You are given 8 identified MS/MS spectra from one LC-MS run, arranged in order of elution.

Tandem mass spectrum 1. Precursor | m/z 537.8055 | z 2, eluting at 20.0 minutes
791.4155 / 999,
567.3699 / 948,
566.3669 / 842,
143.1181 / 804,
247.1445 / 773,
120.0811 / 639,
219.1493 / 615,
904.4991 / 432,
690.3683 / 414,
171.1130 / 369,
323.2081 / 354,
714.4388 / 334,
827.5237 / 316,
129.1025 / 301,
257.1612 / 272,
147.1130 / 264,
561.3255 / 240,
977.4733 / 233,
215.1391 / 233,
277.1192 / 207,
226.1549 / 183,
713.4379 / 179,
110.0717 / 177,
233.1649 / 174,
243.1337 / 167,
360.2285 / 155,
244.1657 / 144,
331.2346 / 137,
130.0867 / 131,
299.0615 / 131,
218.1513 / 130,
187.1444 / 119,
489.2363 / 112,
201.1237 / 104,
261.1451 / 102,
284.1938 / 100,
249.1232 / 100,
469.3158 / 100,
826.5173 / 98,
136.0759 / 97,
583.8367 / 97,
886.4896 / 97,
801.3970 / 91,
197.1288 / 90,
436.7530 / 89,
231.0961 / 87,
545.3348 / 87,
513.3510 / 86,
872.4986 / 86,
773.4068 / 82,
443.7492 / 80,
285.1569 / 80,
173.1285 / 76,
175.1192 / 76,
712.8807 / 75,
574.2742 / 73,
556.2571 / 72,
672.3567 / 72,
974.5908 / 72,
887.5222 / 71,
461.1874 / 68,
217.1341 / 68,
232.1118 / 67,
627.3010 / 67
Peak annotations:
147.1130 y1+
218.1513 y2+
331.2346 y3+
561.3255 y5+
690.3683 y6+
791.4155 y7+
904.4991 y8+
171.1130 b2+
284.1938 b3+
129.1025 y1-H2O+
130.0867 y1-NH3+
201.1237 y2-NH3+
672.3567 y6-H2O+
773.4068 y7-H2O+
886.4896 y8-H2O+
443.7492 y8-H2O++
143.1181 a2+
461.1874 int TETE
Assignment: GLLTETELAK (prob. 99%)
Formula: C47H83N11O17
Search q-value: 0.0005
Specificity: one end was not made by the enzyme

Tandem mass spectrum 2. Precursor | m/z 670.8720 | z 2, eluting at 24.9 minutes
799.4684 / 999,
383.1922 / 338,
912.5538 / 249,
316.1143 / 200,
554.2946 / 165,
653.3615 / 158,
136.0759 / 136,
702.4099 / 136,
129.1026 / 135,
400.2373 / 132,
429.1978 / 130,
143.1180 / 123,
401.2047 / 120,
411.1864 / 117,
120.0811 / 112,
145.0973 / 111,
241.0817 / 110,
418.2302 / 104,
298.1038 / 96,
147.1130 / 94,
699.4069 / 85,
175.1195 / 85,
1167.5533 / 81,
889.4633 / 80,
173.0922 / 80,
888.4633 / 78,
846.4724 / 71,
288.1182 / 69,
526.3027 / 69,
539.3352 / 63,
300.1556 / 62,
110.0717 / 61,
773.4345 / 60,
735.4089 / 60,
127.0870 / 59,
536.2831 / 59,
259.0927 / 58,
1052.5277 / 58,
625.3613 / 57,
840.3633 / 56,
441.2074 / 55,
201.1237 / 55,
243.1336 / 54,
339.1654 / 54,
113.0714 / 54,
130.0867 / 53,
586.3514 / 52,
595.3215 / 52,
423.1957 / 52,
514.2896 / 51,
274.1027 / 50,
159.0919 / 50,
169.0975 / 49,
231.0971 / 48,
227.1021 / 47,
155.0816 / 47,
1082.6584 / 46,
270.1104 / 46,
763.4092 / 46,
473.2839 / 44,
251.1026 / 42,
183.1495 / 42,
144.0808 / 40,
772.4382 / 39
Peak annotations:
147.1130 y1+
702.4099 y8+
799.4684 y9+
400.2373 y9++
912.5538 y10+
1082.6584 y12+
259.0927 b2+
316.1143 b3+
429.1978 b4+
129.1026 y1-H2O+
130.0867 y1-NH3+
241.0817 b2-H2O+
298.1038 b3-H2O+
411.1864 b4-H2O+
231.0971 a2+
288.1182 a3+
401.2047 a4+
127.0870 int PG-CO
145.0973 int TA-CO
155.0816 int PG
173.0922 int TA
300.1556 int EGI
441.2074 int PGGGTA
Assignment: EEGILPGGGTALVK (prob. 90%)
Formula: C59H101N15O20
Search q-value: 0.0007
Specificity: one end was not made by the enzyme

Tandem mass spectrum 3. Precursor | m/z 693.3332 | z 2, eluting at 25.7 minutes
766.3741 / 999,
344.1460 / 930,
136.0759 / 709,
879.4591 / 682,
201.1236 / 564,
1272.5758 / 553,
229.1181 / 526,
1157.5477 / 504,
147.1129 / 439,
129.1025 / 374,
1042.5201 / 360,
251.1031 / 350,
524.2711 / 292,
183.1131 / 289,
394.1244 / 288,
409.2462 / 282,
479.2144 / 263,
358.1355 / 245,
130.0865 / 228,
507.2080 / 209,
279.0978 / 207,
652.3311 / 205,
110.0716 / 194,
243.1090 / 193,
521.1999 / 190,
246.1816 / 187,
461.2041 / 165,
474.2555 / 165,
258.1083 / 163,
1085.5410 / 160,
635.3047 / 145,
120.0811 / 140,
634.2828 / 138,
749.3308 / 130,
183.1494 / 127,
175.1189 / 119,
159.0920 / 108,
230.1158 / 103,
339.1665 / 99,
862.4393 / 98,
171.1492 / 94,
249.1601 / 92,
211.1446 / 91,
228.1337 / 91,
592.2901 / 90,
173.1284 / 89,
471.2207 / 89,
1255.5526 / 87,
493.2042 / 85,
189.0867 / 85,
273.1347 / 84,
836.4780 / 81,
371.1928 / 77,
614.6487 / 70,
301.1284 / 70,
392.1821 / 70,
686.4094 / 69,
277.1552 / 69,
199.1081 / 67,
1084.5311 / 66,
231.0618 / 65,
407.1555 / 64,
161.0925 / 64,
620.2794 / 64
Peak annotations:
147.1129 y1+
246.1816 y2+
409.2462 y3+
524.2711 y4+
652.3311 y5+
766.3741 y6+
879.4591 y7+
1042.5201 y8+
1157.5477 y9+
1272.5758 y10+
229.1181 b2+
344.1460 b3+
507.2080 b4+
129.1025 y1-H2O+
130.0865 y1-NH3+
635.3047 y5-NH3+
862.4393 y7-NH3+
1255.5526 y10-NH3+
201.1236 a2+
479.2144 a4+
228.1337 int LN
231.0618 int DD
243.1090 int NQ
249.1601 int YL-CO
251.1031 int DY-CO
277.1552 int YL
279.0978 int DY
358.1355 int NQD
392.1821 int DYL
394.1244 int DDY
407.1555 int QDY
471.2207 int LNQD
521.1999 int NQDY
136.0759 imm. Y
Assignment: IDDYLNQDYVK (prob. 99%)
Formula: C62H92N14O22
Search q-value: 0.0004
Specificity: one end was not made by the enzyme

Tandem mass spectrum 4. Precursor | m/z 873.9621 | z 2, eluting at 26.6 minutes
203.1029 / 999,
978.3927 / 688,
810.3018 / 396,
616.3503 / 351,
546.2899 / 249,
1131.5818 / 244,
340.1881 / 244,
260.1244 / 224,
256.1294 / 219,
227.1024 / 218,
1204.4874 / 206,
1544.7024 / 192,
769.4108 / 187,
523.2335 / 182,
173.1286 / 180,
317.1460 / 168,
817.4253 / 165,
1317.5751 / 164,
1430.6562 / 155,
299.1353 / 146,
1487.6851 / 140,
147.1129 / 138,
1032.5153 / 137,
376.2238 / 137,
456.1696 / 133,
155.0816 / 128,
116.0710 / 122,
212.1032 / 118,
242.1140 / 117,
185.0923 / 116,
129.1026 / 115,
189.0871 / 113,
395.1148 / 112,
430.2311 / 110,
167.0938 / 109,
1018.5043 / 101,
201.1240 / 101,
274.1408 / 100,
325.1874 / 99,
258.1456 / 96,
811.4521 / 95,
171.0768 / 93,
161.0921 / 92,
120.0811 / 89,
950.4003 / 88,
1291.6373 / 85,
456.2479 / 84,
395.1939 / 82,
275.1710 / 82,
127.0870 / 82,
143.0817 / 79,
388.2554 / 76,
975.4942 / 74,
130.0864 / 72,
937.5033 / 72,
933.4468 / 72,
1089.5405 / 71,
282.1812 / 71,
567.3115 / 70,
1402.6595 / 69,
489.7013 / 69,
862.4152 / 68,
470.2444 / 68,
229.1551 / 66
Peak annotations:
147.1129 y1+
275.1710 y2+
388.2554 y3+
616.3503 y5+
817.4253 y14++
325.1874 b3+
567.3115 b5+
933.4468 b8+
1032.5153 b9+
1131.5818 b10+
129.1026 y1-H2O+
130.0864 y1-NH3+
258.1456 y2-NH3+
1291.6373 y11-H2O+
Assignment: IPNIENHDVVPMLQK (prob. 99%)
Formula: C77H127N21O23S
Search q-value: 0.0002
Specificity: one end was not made by the enzyme

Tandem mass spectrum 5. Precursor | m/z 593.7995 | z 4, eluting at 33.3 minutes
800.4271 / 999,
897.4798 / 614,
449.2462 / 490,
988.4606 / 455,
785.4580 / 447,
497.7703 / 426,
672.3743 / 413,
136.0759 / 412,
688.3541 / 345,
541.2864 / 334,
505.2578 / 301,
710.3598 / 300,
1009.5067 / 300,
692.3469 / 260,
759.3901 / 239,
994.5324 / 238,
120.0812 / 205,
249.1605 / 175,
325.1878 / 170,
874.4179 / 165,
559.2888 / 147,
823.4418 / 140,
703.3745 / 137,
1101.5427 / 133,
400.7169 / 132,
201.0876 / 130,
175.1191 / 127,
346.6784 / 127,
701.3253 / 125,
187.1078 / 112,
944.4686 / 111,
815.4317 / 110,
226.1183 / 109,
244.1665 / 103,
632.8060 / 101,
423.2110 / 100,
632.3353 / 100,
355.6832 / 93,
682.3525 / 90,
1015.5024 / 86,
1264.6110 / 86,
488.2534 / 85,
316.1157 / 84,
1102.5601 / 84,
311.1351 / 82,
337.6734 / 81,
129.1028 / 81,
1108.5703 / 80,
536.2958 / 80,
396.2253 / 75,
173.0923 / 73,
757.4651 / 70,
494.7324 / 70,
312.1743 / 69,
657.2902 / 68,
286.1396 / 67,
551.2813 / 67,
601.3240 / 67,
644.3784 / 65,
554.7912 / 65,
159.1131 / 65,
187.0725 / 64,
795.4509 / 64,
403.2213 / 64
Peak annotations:
175.1191 y1+
312.1743 y2+
541.2864 y5+
688.3541 y6+
759.3901 y7+
874.4179 y8+
988.4606 y9+
494.7324 y9++
1101.5427 y10+
551.2813 y10++
1264.6110 y11+
632.8060 y11++
423.2110 b3+
536.2958 b4+
710.3598 b6+
355.6832 b6++
823.4418 b7+
1009.5067 b9+
505.2578 b9++
1108.5703 b10+
554.7912 b10++
692.3469 b6-H2O+
346.6784 b6-H2O++
403.2213 b7-H2O++
795.4509 a7+
173.0923 int TA
187.0725 int AD
286.1396 int ADV
120.0812 imm. F
136.0759 imm. Y
Assignment: RHELSSLADVYINDAFGTAHR (prob. 99%)
Formula: C103H158N32O33
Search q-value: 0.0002
Specificity: one end was not made by the enzyme

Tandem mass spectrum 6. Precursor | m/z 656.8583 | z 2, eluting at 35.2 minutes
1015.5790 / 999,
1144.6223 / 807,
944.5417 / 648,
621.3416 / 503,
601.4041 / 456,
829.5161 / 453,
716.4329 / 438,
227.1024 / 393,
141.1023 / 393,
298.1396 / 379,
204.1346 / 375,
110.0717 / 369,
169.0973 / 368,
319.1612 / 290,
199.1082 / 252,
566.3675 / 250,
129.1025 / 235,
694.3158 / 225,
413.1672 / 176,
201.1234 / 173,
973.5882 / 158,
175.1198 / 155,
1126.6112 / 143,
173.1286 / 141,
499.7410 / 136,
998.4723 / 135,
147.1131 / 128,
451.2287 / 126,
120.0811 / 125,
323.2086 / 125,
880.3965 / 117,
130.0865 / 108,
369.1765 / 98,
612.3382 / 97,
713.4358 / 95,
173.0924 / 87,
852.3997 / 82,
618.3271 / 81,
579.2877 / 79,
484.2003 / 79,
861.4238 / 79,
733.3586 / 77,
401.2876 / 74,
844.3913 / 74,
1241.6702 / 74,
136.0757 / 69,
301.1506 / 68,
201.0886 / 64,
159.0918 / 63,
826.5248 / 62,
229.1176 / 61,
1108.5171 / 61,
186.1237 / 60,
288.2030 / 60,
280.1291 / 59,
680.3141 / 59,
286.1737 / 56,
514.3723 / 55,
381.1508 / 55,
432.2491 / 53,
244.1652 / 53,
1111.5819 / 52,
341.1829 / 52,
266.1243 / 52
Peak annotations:
175.1198 y1+
288.2030 y2+
401.2876 y3+
514.3723 y4+
601.4041 y5+
716.4329 y6+
829.5161 y7+
944.5417 y8+
1015.5790 y9+
1144.6223 y10+
1241.6702 y11+
621.3416 y11++
169.0973 b2+
298.1396 b3+
369.1765 b4+
484.2003 b5+
1126.6112 y10-H2O+
612.3382 y11-H2O++
280.1291 b3-H2O+
141.1023 a2+
341.1829 a4+
173.0924 int EA-CO
173.1286 int SL-CO
199.1082 int PE-CO
201.0886 int EA
201.1234 int SL
227.1024 int PE
229.1176 int DL
413.1672 int PEAD
Assignment: APEADLDSLIIR (prob. 99%)
Formula: C57H97N15O20
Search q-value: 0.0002
Specificity: one end was not made by the enzyme

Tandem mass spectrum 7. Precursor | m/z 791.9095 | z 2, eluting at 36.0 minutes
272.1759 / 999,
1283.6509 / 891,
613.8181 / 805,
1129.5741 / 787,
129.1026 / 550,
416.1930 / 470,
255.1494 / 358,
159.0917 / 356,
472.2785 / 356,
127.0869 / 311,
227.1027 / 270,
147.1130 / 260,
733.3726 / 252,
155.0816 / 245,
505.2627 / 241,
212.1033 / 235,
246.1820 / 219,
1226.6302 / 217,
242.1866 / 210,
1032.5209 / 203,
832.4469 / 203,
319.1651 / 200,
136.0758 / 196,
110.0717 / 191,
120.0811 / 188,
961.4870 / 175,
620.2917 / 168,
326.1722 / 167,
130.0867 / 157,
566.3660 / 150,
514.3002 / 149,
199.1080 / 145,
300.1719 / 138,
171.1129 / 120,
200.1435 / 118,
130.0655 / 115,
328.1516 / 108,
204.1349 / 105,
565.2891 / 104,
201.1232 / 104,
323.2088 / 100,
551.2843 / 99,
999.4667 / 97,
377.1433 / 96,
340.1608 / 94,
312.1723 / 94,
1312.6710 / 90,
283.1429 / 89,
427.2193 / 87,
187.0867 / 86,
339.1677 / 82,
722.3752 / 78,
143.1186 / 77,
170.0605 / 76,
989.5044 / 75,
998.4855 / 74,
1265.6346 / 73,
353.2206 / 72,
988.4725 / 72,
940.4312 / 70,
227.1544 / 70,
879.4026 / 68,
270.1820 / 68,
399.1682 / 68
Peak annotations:
147.1130 y1+
319.1651 y3+
505.2627 y5+
620.2917 y6+
733.3726 y7+
832.4469 y8+
961.4870 y9+
1032.5209 y10+
1129.5741 y11+
565.2891 y11++
1226.6302 y12+
613.8181 y12++
1283.6509 y13+
300.1719 b2+
129.1026 y1-H2O+
130.0867 y1-NH3+
1265.6346 y13-H2O+
272.1759 a2+
127.0869 int GP-CO
143.1186 int IG-CO
155.0816 int GP
171.1129 int IG
159.0917 imm. W
Assignment: WIGPPAEVIDSVGDK (prob. 99%)
Formula: C72H111N17O23
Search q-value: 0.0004
Specificity: one end was not made by the enzyme

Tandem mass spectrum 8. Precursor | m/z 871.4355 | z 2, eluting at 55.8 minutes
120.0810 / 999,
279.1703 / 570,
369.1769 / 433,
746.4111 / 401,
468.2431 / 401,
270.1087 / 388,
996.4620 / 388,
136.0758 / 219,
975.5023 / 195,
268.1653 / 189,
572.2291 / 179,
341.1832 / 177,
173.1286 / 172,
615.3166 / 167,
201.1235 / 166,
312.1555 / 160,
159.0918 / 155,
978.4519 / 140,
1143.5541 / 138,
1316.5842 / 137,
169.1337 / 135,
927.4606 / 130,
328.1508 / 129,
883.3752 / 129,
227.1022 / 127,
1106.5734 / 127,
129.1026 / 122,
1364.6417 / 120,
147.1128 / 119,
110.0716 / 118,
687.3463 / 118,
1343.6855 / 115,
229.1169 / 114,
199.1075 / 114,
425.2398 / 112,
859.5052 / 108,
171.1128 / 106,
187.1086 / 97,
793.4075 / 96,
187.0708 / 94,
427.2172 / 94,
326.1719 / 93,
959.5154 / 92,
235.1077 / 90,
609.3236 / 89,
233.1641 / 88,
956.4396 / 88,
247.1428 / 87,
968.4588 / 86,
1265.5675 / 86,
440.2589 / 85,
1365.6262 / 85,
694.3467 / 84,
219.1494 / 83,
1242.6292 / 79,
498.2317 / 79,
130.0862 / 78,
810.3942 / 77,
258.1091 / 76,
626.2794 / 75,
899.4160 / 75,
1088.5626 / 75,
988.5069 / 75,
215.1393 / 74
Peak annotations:
279.1703 y2+
746.4111 y7+
859.5052 y8+
187.0708 b2+
258.1091 b3+
572.2291 b6+
883.3752 b9+
996.4620 b10+
1265.5675 b13+
1364.6417 b14+
978.4519 b10-H2O+
268.1653 int IPG
270.1087 int PGD
312.1555 int PDV
369.1769 int PGDV
425.2398 int PDVI
468.2431 int PGDVV
615.3166 int PGDVVF
120.0810 imm. F
Assignment: GEADQAPDVIPGDVVFI (prob. 99%)
Formula: C78H120N18O27
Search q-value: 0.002
Specificity: one end was not made by the enzyme

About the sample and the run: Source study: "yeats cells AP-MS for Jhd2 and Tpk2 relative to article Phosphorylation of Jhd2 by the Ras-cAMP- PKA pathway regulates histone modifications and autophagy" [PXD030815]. Sample: Saccharomyces cerevisiae. Conditions of this sample: material: affinity-purified protein complexes from cell lysate; medium: YPD rich medium; time: grown to OD600 1.0; extract: anti-FLAG or IgG bead affinity purification, on-bead trypsin digest. The protease used was trypsin. Peptides were fragmented with HCD and the spectra were recorded on Q Exactive HF.